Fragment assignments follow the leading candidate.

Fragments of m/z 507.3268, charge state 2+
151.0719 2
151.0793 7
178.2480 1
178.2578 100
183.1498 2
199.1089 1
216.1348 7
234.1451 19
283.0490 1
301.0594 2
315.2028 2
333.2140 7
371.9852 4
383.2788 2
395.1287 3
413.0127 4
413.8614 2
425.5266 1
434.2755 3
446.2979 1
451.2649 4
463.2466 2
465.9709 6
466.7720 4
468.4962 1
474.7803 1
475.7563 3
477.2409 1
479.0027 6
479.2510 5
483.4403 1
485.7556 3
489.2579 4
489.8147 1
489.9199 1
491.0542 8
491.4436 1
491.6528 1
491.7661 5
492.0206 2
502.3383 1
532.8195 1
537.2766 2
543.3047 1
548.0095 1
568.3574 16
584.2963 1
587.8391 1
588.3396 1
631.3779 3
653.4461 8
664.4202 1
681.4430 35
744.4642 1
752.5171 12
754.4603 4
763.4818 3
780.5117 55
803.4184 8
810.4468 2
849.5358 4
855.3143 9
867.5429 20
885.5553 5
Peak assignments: y2-H2O = 216.1348 | y2 = 234.1451 | y3-H2O = 315.2028 | y3 = 333.2140 | b3 = 383.2788 | b8^2 = 434.2755 | y4 = 446.2979 | b5 = 568.3574 | y6 = 631.3779 | a6 = 653.4461 | b6-NH3 = 664.4202 | b6 = 681.4430 | y7 = 744.4642 | a7 = 752.5171 | b7-NH3 = 763.4818 | b7 = 780.5117 | b8-H2O = 849.5358 | b8 = 867.5429
Candidate: RLIQGLVSK
Estimated probability: 50%
Not ruled out: RLLQGLVSK (50%)
I/L variants: identical fragment masses.
Precursor neutral mass: 1012.639 Da

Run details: Sample origin: Homo sapiens. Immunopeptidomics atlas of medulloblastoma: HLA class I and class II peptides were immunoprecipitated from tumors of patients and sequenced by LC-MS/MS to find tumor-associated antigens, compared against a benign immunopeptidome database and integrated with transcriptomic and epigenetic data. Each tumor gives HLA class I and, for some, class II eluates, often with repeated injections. Recorded for this sample: material: brain tumor tissue; clinical group: medulloblastoma; extract: HLA class I immunoprecipitation (W6/32). Keep in mind that nobody digested this sample with a protease before measuring it. Which instrument and fragmentation? Orbitrap Fusion Lumos and CID.